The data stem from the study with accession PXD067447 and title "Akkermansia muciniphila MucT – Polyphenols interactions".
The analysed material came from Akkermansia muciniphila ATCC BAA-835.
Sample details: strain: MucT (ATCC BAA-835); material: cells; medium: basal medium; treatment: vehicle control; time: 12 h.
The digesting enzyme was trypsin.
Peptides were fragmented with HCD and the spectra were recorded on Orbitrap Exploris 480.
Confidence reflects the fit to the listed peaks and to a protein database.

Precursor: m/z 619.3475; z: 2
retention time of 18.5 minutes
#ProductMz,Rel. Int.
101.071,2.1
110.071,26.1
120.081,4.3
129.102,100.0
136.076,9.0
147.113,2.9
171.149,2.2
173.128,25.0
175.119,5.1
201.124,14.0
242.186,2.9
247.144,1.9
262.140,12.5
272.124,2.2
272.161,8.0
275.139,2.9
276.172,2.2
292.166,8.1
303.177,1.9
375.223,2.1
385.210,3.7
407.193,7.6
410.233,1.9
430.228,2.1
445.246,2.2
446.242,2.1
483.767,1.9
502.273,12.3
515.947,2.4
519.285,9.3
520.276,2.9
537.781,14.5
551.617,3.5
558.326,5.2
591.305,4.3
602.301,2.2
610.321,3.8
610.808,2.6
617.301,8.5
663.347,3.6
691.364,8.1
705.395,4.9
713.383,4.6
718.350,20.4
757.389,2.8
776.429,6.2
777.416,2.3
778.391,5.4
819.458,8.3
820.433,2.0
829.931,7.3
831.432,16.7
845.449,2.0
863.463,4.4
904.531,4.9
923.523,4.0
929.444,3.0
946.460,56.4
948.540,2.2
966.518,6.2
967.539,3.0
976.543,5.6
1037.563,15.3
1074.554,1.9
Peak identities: 120.081 (imm F) | 173.128 (a2+) | 201.124 (b2+) | 262.140 (y2+) | 272.161 (b3+) | 375.223 (y3+) | 410.233 (y8++) | 483.767 (y9++) | 519.285 (y10++) | 691.364 (y7+) | 705.395 (b7+) | 819.458 (y8+) | 845.449 (b9-H2O+) | 863.463 (b9+) | 966.518 (y9+) | 976.543 (b10+) | 1037.563 (y10+)
Sequence: TVAFKASSALKD, 0.99
PTMs: none
Theoretical neutral mass: 1236.6714 Da
Mass error: +7.3 ppm
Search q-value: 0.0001
Protein match: Histone family protein DNA-binding protein (Amuc_1896, B2UNJ4)
Protein's organism: Akkermansia muciniphila
Observed mass: 1236.680 Da